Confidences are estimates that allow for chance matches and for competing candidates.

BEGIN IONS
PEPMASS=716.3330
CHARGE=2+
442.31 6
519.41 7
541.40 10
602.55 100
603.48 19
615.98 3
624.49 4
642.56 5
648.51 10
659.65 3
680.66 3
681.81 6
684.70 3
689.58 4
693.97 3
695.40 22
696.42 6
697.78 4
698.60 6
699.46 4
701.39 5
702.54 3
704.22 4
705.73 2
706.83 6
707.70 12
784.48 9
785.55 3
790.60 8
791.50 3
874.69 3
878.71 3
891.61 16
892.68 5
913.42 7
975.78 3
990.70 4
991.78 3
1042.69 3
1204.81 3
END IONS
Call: [+42.0106]-AAADAVTAAEEQDK (0.99)
Modifications: acetylation on the N-terminus
Chemical formula: C58H94N16O26
Precursor error: -0.7 ppm
Share of listed intensity explained: 44%
Cleavages seen: 6 of 13
Observed mass: 1430.651 Da
Order not fixed by the main ion series: A1-A5, Q12-K14
Fragment ions:
695.40	b8-H2O
891.61	y8
707.70	p-H2O^2
541.40	b6
648.51	y5
784.48	b9
790.60	y7
519.41	y4
913.42	b10
696.42	b8-H2O M+1
442.31	b5
892.68	y8 M+1
642.56	b7
701.39	y6-H2O
990.70	y9
785.55	b9 M+1
1042.69	b11
791.50	y7 M+1
874.69	y8-NH3
991.78	y9 M+1

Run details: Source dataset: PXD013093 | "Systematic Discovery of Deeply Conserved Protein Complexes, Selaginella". Species: Selaginella moellendorffii. The sample: run type: fraction series; material: green tissue; extract: native protein extract, size exclusion chromatography; fraction: SEC fraction 05. Peptides were generated by digestion with trypsin. MS used: Orbitrap Fusion Lumos. Low-resolution MS/MS; allow 0.5 m/z on fragment masses.